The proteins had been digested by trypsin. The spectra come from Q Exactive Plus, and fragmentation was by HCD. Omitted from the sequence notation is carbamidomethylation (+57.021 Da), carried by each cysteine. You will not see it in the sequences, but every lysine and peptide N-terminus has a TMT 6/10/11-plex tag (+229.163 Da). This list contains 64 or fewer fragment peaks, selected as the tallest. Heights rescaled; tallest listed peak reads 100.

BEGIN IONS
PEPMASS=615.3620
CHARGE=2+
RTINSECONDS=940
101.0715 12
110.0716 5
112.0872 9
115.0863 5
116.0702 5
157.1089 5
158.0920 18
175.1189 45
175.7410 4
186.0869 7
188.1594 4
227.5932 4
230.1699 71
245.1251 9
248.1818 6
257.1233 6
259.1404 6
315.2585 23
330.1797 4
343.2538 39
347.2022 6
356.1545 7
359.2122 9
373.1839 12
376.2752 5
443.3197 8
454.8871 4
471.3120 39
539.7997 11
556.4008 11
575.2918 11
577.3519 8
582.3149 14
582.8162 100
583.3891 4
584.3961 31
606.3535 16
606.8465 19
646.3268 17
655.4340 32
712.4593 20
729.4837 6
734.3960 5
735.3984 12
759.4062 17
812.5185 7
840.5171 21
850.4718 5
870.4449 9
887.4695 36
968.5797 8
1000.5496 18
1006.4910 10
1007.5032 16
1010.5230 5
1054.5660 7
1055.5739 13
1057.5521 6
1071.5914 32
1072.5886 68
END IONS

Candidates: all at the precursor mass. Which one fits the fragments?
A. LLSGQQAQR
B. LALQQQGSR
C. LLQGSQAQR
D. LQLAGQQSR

D
The number of matched b and y ions is 3 for A, 6 for B, 5 for C and 12 for D.

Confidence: high, 99%
Annotation:
101.07: immonium Q
112.09: immonium R-NH3
157.11: y1-H2O
158.09: y1-NH3
175.12: y1
186.09: GQ internal
230.17: whole tag
245.13: y2-NH3
257.12: QQ internal
315.26: a1
343.25: b1
373.18: y3-NH3
443.32: a2
471.31: b2
556.40: a3
575.29: y5
584.40: b3
606.35: parent-H2O^2
606.85: parent-NH3^2
646.33: y6
655.43: b4
712.46: b5
759.41: y7
812.52: a6
840.52: b6
870.44: y8-NH3
887.47: y8
968.58: b7